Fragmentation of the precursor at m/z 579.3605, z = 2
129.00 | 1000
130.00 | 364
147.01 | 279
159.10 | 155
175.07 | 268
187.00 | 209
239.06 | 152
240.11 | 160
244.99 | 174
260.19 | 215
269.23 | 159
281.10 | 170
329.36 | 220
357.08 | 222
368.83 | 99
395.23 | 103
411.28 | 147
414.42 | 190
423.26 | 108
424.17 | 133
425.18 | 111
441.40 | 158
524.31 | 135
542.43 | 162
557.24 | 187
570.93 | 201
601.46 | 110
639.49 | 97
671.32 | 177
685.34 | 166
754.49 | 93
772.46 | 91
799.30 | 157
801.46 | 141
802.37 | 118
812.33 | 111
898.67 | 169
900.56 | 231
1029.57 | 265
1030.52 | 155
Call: KEVTVLEVIK
Confidence: 0.99
PTMs: none
Elemental formula: C53H96N12O16
Theoretical neutral mass: 1156.7067 Da
Explained intensity: 41%
Protein: Major vault protein (mvp, Q6P3L0)
Residues: 159-168
Taxon: Danio rerio
Residues the ladder does not order: T4-V5, L6-E7
Peak annotations: 129.00 (y1-H2O+), 147.01 (y1+), 240.11 (b2-H2O+), 260.19 (y2+), 357.08 (b3+), 557.24 (b5+), 601.46 (y5+), 799.30 (b7+), 801.46 (y7+), 900.56 (y8+), 1029.57 (y9+), 1030.52 (y9+ 13C)

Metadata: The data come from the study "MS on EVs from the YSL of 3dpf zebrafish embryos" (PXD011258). The sample was prepared from Danio rerio. For digestion, trypsin was used. Run on LTQ Orbitrap, fragmented with HCD. Fragment masses are of low resolution, good to about 0.5 m/z.